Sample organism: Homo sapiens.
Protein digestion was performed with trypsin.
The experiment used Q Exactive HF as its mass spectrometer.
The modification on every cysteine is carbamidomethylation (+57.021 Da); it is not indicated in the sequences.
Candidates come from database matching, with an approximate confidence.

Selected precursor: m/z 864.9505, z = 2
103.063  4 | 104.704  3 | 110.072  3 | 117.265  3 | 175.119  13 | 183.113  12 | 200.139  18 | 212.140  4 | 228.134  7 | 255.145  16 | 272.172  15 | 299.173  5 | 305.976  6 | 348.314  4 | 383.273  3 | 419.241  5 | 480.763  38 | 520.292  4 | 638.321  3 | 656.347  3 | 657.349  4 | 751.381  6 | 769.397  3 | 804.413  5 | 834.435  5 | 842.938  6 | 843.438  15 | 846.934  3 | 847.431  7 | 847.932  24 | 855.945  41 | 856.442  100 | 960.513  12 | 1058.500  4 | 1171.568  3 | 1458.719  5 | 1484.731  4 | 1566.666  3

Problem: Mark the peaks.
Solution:
| m/z | ion |
|---|---|
| 175.119 | y1 +R |
| 272.172 | y2 +P |
| 419.241 | y3 +F |
| 520.292 | y4 +T |
| 657.349 | y5 +H |
| 804.413 | y6 +F |
| 960.513 | y7 +R |
| 480.763 | y7++ |
| 751.381 | y12++ |
| 228.134 | b2 +QV |
| 299.173 | b3 +A |
| 769.397 | b7 |
| 255.145 | y2-NH3 |
| 1058.500 | y8-NH3 |
| 1484.731 | y12-NH3 |
| 200.139 | a2 |
| 855.945 | parent-H2O++ |
| 856.442 | parent-NH3++ |
| 110.072 | immonium H |

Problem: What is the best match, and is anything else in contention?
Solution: QVAQNLDRFHTFPR [very high]

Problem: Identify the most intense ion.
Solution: Peak m/z 856.442 -> parent-NH3++: the whole peptide after loss of ammonia.

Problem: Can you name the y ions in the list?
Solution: y1, y2, y3, y4, y5, y6, y7 and y12.

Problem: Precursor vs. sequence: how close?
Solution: Using the theoretical m/z of 864.9501, one obtains an error of +0.5 ppm.